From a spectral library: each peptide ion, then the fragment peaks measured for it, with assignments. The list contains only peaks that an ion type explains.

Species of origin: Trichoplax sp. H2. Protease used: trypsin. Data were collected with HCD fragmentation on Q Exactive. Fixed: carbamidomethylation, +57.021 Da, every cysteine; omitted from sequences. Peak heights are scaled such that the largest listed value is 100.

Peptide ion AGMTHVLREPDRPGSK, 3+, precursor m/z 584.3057
```text
104.053 / 100 immonium M,
129.102 / 100 y1-H2O,
746.401 / 73 y13++,
695.877 / 71 y12++,
86.097 / 48 immonium L/I,
627.351 / 40 y11++,
84.081 / 33 immonium K-NH3,
110.071 / 29 immonium H,
147.113 / 24 y1,
101.071 / 22 a2,
129.066 / 21 b2,
840.432 / 18 y15++,
84.045 / 18 immonium E-H2O,
682.354 / 17 b12++,
577.814 / 17 y10++,
578.305 / 10 precursor-H2O+++,
738.392 / 10 y7-H2O,
811.919 / 9 y14++,
498.272 / 8 y13+++ isotope,
260.104 / 8 b3,
686.867 / 7 y12-H2O++,
233.094 / 7 int(MT),
497.936 / 7 y13+++,
756.404 / 6 y7,
343.147 / 6 b4-H2O,
215.083 / 5 int(MT-H2O),
130.086 / 5 y1-NH3,
155.080 / 5 int(PG)
```
Estimated confidence: 99%

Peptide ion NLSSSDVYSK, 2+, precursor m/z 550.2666
```text
200.139 / 100 a2,
86.097 / 65 immonium L/I,
228.133 / 38 b2,
872.405 / 25 y8,
129.102 / 25 y1-H2O,
397.208 / 19 y3,
84.081 / 18 immonium K-NH3,
88.040 / 17 immonium D,
785.365 / 10 y7,
147.112 / 9 y1,
234.144 / 8 y2,
211.108 / 7 b2-NH3,
130.087 / 6 y1-NH3,
136.076 / 4 immonium Y
```
Estimated confidence: 99%

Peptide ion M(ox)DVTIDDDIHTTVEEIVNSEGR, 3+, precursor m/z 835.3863
```text
263.069 / 100 b2,
362.137 / 88 b3,
1072.006 / 49 y19++,
1333.649 / 45 y12,
964.937 / 39 y17++,
562.255 / 37 y5,
298.138 / 35 b3-CH4SO,
1032.493 / 35 y9,
661.324 / 26 y6,
735.859 / 24 y13++,
1470.709 / 22 y13,
445.176 / 21 b4-H2O,
1232.621 / 14 y11,
726.854 / 13 y13-H2O++,
1021.476 / 13 y18++,
344.127 / 12 b3-H2O,
232.139 / 12 y2,
463.181 / 11 b4,
774.410 / 10 y7,
1121.555 / 10 y20++,
903.444 / 10 y8,
175.118 / 9 y1,
201.124 / 9 int(VT),
199.072 / 9 b2-CH4SO,
215.139 / 7 int(TI),
907.425 / 7 y16++,
334.141 / 6 a3,
783.398 / 6 y14-H2O++
```
Estimated confidence: 99%

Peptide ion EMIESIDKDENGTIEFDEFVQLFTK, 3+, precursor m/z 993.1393
```text
1273.648 / 100 y10,
1402.687 / 98 y11,
261.090 / 90 b2,
395.229 / 84 y3,
1126.575 / 83 y9,
508.313 / 71 y4,
636.369 / 70 y5,
248.160 / 68 y2,
233.095 / 62 a2,
735.437 / 58 y6,
882.508 / 47 y7,
243.133 / 47 int(IE),
1011.547 / 44 y8,
356.164 / 44 b3-H2O,
392.144 / 33 int(EFD),
374.174 / 29 b3,
722.815 / 28 b13-H2O++,
215.139 / 26 int(TI),
245.076 / 26 int(DE),
312.155 / 22 int(IES-H2O),
1445.621 / 22 b13-NH3,
1444.630 / 21 b13-H2O,
572.234 / 20 b5-H2O,
1462.637 / 18 b13,
1384.674 / 18 y11-H2O,
1190.521 / 17 b10,
243.079 / 17 b2-H2O,
1515.768 / 16 y12,
249.122 / 16 int(FT),
503.218 / 13 b4,
263.101 / 13 int(FD),
685.323 / 13 b6-H2O,
231.112 / 12 int(FT-H2O),
330.166 / 12 int(IES),
618.360 / 12 y5-H2O,
374.132 / 12 int(EFD-H2O),
485.205 / 12 b4-H2O,
521.187 / 11 int(EFDE),
228.134 / 11 int(VQ),
672.293 / 11 b12-H2O++,
277.117 / 11 int(EF),
230.150 / 11 y2-H2O,
1061.472 / 6 b9,
375.202 / 6 int(FVQ),
731.813 / 6 b13++,
1172.520 / 6 b10-H2O,
590.246 / 6 b5,
818.362 / 6 b7,
242.149 / 6 int(QL),
703.329 / 6 b6,
1043.467 / 5 b9-H2O,
259.108 / 5 int(EF-H2O),
1255.637 / 5 y10-H2O,
539.210 / 5 int(FDEF),
779.353 / 5 b14-H2O++,
488.286 / 4 int(FVQL),
1080.515 / 4 y18++,
1361.587 / 4 b12
```
Estimated confidence: 99%